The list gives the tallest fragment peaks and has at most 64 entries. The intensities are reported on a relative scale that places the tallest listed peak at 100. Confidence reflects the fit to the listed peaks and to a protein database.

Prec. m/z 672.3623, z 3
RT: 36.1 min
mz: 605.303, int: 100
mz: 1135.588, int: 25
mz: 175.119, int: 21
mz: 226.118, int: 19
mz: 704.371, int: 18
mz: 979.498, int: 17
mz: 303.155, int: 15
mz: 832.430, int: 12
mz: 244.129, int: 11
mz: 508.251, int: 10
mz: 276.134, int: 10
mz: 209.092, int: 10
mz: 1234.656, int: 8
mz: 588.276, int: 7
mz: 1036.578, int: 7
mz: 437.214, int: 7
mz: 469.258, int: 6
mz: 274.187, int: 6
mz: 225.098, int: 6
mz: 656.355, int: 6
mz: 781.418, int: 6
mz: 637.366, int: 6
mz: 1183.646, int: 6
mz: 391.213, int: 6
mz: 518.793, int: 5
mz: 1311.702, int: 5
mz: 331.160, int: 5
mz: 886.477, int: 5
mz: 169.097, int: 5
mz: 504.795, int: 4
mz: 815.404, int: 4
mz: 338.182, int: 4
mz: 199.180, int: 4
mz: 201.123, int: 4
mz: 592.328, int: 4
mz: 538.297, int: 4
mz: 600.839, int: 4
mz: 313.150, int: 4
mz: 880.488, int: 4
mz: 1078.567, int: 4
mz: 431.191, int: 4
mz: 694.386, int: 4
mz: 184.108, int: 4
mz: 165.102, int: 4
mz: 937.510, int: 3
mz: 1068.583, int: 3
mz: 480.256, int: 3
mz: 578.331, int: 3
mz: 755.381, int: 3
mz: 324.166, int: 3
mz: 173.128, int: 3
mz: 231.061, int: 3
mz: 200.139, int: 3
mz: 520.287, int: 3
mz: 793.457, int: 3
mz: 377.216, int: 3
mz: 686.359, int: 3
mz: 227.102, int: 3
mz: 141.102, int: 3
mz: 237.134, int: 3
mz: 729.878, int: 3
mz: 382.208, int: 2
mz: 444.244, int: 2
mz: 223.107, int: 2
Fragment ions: 175.119 -> y1 +R, 437.214 -> y3 +FD, 508.251 -> y4 +A, 605.303 -> y5 +P, 303.155 -> y5^2, 704.371 -> y6 +V, 832.430 -> y7 +Q, 979.498 -> y8 +F, 1078.567 -> y9 +V, 1135.588 -> y10 +G, 1234.656 -> y11 +V, 686.359 -> y12^2 +H, 729.878 -> y13^2 +S, 886.477 -> y16^2 +SLL, 244.129 -> b2 +DK, 331.160 -> b3 +S, 444.244 -> b4 +L, 781.418 -> b7 +LSH, 391.213 -> b7^2, 880.488 -> b8 +V, 937.510 -> b9 +G, 469.258 -> b9^2, 1036.578 -> b10 +V, 518.793 -> b10^2, 1183.646 -> b11 +F, 592.328 -> b11^2, 1311.702 -> b12 +Q, 656.355 -> b12^2, 588.276 -> y5-17, 815.404 -> y7-17, 226.118 -> b2-18, 227.102 -> b2-17, 313.150 -> b3-18, 382.208 -> b7-18^2, 141.102 -> int PA-28, 169.097 -> int PA, 173.128 -> int SL-28, 201.123 -> int SL, 225.098 -> int SH, 237.134 -> int HV, 276.134 -> int FQ, 324.166 -> int SHV, 338.182 -> int LSH, 431.191 -> int PAFD
Likeliest peptide: DKSLLSHVGVFQVPAFDR (99%)
Elemental formula: C92H143N25O26 | Calculated monoisotopic mass: 2014.0636 Da | Observed mass: 2014.065 Da | Stretches of unproven order: D1-K2, F16-D17

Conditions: Proteins were digested with trypsin. Fragmentation: HCD; instrument: Q Exactive.